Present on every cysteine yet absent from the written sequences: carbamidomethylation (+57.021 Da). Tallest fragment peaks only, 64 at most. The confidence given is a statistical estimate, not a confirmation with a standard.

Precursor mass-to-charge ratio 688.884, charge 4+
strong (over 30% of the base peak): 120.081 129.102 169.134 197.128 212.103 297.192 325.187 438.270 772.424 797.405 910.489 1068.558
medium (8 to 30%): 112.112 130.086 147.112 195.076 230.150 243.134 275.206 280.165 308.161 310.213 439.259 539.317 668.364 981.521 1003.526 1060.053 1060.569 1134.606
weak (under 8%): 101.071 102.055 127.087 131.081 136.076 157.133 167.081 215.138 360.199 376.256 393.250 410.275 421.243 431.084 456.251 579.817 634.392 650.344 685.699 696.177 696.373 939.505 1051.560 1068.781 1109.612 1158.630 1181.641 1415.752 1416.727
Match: (+26)-QGLLPVLESFKVSFLSALEEYTKK
Reliability: high
Share of listed intensity explained: 82% | Bond coverage: 17 of 23 | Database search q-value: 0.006 | From protein: Apolipoprotein A-I (APOA1, P02647) | Residues: 240-263 | Precursor neutral mass: 2751.507 Da
Peak labels: 101.071 = Q immonium, 102.055 = E immonium, 120.081 = F immonium, 127.087 = a1, 129.102 = y1-18, 130.086 = y1-17, 136.076 = Y immonium, 147.112 = y1, 169.134 = internal-PV-28, 195.076 = b2-17, 197.128 = internal-PV, 212.103 = b2, 215.138 = internal-LE-28, 230.150 = internal-TK, 243.134 = internal-LE, 275.206 = y2, 297.192 = a3, 308.161 = b3-17, 310.213 = internal-LPV, 325.187 = b3, 376.256 = y3, 410.275 = a4, 421.243 = b4-17, 438.270 = b4, 539.317 = y4, 634.392 = b6, 650.344 = y5-18, 668.364 = y5, 772.424 = y20(3+), 797.405 = y6, 910.489 = y7, 981.521 = y8, 1003.526 = y17(2+), 1051.560 = y18-17(2+), 1068.558 = y9, 1109.612 = y19(2+), 1181.641 = y10, 1415.752 = y12

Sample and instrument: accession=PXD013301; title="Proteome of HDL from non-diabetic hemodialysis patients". Sample organism: Homo sapiens. Sample conditions: material: HDL from plasma; clinical group: hemodialysis, non-diabetic. Digest: trypsin. The instrument was Q Exactive.